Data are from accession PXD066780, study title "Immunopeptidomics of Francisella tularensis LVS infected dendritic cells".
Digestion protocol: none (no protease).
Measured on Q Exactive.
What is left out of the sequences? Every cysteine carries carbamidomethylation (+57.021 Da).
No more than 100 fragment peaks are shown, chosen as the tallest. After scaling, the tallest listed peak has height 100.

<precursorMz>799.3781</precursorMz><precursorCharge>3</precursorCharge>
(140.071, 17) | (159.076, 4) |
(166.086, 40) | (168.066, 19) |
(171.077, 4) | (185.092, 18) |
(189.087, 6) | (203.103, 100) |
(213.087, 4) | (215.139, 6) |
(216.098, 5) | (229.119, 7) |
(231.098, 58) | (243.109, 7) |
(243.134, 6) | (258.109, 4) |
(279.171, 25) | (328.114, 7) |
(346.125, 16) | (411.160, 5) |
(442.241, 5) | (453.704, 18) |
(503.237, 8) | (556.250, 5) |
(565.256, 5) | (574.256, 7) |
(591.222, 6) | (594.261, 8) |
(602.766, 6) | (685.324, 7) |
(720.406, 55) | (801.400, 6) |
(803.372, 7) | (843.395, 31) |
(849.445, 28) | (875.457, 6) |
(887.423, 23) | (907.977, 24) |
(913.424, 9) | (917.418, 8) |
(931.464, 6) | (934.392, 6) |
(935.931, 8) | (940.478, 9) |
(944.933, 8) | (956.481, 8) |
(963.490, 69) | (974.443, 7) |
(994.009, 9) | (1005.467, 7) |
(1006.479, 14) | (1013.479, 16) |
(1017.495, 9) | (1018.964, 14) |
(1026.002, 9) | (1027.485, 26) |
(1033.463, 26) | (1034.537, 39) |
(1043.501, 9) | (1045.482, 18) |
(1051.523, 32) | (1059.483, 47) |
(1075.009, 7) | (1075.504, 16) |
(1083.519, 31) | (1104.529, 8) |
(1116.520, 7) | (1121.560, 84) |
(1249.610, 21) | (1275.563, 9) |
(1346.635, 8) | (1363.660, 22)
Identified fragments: 166.086 -> y1 | 279.171 -> y2 | 720.406 -> y6 | 849.445 -> y7 | 963.490 -> y8 | 1034.537 -> y9 | 1121.560 -> y10 | 1249.610 -> y12 | 1363.660 -> y13 | 1026.002 -> y19^2+ | 1083.519 -> y20^2+ | 231.098 -> b2 | 346.125 -> b3 | 411.160 -> b7^2+ | 934.392 -> b8 | 1033.463 -> b9 | 574.256 -> b10^2+ | 602.766 -> b11^2+ | 1275.563 -> b12 | 1059.483 -> b20^2+ | 1017.495 -> y9-17 | 1104.529 -> y10-17 | 1346.635 -> y13-17 | 931.464 -> y17-17^2+ | 994.009 -> y19-64^2+ | 1051.523 -> y20-64^2+ | 1075.009 -> y20-17^2+ | 213.087 -> b2-18 | 328.114 -> b3-18 | 565.256 -> b10-18^2+ | 203.103 -> a2 | 1005.467 -> a9 | 159.076 -> AS internal | 215.139 -> EI-28 internal | 216.098 -> GAS internal | 229.119 -> VE internal | 243.109 -> NGA internal | 243.134 -> EI internal | 442.241 -> EGRV internal | 1075.504 -> y20-17^2+ 13C
What it could be: {"TEDGDM[+15.9949]RLVNGASANEGRVEIF": 0.99}
Modified residues: oxidation on M6
Formula: C98H158N30O38S
Theoretical neutral mass: 2395.1074 Da
Bond coverage: 14 of 21
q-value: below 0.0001
Protein: Galectin-3-binding protein (Lgals3bp, Q07797)
Organism: Mus musculus
Observed mass: 2395.112 Da
Residues whose order the peaks leave open: T1-E2, G4-R7, G17-E20